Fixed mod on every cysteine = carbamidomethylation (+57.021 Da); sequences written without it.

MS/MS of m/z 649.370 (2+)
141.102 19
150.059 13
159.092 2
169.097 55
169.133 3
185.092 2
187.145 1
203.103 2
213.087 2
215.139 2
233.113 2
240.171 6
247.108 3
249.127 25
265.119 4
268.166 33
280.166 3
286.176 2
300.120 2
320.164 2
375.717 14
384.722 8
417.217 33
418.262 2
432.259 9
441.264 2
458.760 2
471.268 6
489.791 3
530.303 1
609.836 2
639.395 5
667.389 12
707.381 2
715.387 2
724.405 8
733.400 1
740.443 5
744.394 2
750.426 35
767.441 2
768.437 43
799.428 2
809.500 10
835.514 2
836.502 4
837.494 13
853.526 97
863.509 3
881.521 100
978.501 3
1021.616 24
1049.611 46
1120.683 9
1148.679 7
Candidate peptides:
* RLNSPVTIPAVM - 99%
Modified residues: none
Elemental formula: C57H100N16O16S
Monoisotopic mass: 1296.7224 Da
Bond coverage: 7 of 11
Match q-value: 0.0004
Source protein: Prostaglandin E2 receptor EP4 subtype (Ptger4, P32240)
Species: Mus musculus
Order not shown by the fragments: R1-S4, P5-V6
Fragment assignments:
141.102 19 int PA-CO
150.059 13 y1
159.092 2 n/a
169.097 55 int PA
169.133 3 n/a
185.092 2 int SP
187.145 1 int TI-CO
203.103 2 n/a
213.087 2 n/a
215.139 2 int TI
233.113 2 n/a
240.171 6 n/a
247.108 3 n/a
249.127 25 y2
265.119 4 n/a
268.166 33 int PAV
280.166 3 n/a
286.176 2 n/a
300.120 2 n/a
320.164 2 y3
375.717 14 b7-H2O²⁺
384.722 8 b7²⁺
417.217 33 y4
418.262 2 n/a
432.259 9 b8-H2O²⁺
441.264 2 b8²⁺
458.760 2 n/a
471.268 6 b4
489.791 3 b9²⁺
530.303 1 y5
609.836 2 n/a
639.395 5 a6
667.389 12 b6
707.381 2 n/a
715.387 2 n/a
724.405 8 n/a
733.400 1 n/a
740.443 5 a7
744.394 2 n/a
750.426 35 b7-H2O
767.441 2 n/a
768.437 43 b7
799.428 2 n/a
809.500 10 n/a
835.514 2 n/a
836.502 4 n/a
837.494 13 n/a
853.526 97 a8
863.509 3 b8-H2O
881.521 100 b8
978.501 3 n/a
1021.616 24 a10
1049.611 46 b10
1120.683 9 a11
1148.679 7 b11

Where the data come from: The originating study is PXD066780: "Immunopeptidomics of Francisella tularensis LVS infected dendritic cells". MHC-II (I-Ab) complexes were immunoprecipitated with Y-3P antibody, acid-eluted and cleaned by SCX and C18 solid-phase extraction. Bacterial pellets were lysed in SDC and digested with Lys-C/trypsin. Nano-LC C18 reversed phase with positive-mode HCD DDA on a Q Exactive. Note that the peptides were measured with no protease digestion. Data acquired on Q Exactive.